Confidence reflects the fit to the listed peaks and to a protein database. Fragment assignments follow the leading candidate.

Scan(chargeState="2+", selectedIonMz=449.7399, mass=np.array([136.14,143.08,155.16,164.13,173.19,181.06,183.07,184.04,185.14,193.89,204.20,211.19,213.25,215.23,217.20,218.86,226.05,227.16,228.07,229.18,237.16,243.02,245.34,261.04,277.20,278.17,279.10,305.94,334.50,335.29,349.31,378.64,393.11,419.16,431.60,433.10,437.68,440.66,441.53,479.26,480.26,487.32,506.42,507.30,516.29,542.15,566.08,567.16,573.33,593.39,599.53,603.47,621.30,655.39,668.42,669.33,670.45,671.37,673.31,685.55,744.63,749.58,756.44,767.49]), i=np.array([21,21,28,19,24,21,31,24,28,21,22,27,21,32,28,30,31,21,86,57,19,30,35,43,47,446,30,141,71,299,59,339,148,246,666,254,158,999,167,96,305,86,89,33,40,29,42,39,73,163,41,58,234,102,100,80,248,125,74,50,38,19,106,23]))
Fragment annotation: y1+ +R(+6.02) at 181.06, y3+ +DP at 393.11, y4+ +S at 480.26, y5+ +L at 593.39, y6+ +Y at 756.44, y6++ at 378.64, b2+ +AA at 143.08, b4+ +YL at 419.16, b6+ +SD at 621.30, y1-NH3+ at 164.13, y2+ or a3+ at 278.17, prec-H2O++ at 440.66, imm. Y at 136.14
Proposed sequence: AAYLSDPR(+6.02) (confidence 99%)
Modifications: a heavy SILAC label on R8
Molecular formula: C33[13C]6H61N11O13
Monoisotopic mass: 897.4652 Da
Error: +0.1 ppm
Bond coverage: 6 of 7
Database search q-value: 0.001
Precursor neutral mass: 897.465 Da

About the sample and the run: In terms of species, the sample is from Homo sapiens. Recorded for this sample: strain: Flp-In T-REx 293; material: cells; time: 3 h induction. The digestion used trypsin. Mass spectrometer used: LTQ Orbitrap Elite. Fragment tolerance: 0.5 m/z.